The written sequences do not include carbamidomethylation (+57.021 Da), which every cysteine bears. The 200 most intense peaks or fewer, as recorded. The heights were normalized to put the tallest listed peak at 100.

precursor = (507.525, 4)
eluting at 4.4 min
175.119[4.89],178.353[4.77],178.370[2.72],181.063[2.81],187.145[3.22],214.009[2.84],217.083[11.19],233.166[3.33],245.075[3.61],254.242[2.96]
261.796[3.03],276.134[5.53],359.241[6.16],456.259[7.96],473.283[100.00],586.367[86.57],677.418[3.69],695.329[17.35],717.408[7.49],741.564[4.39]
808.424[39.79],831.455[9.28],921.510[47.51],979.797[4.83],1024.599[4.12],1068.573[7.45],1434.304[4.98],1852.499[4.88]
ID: DEVTHLILFQNMINALR
Certainty: very strong
Modifications: none
Calculated monoisotopic mass: 2026.0670 Da
Share of listed intensity explained: 87%
Backbone bonds with an ion: 11 of 16
Protein: Ribonucleoside-diphosphate reductase subunit beta (nrdB, P55983)
Protein positions: 218-234
Organism: Helicobacter pylori
Neutral mass: 2026.071 Da
Stretches of unproven order: D1-E2, V3-L6, A15-L16
Fragment annotation: 175.119 [y1] | 217.083 [a2] | 245.075 [b2] | 276.134 [int FQ] | 359.241 [y3] | 456.259 [y4-NH3] | 473.283 [y4] | 586.367 [y5] | 695.329 [b6] | 717.408 [y6] | 808.424 [b7] | 831.455 [y7] | 921.510 [b8] | 1068.573 [b9]

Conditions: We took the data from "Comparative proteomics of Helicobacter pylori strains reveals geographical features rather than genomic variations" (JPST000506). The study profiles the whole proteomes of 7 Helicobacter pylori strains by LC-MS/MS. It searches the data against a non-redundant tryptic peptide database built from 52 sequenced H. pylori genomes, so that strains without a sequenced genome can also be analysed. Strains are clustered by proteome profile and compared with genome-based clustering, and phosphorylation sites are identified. The sample: organism: Helicobacter pylori. Proteins were proteolysed with trypsin.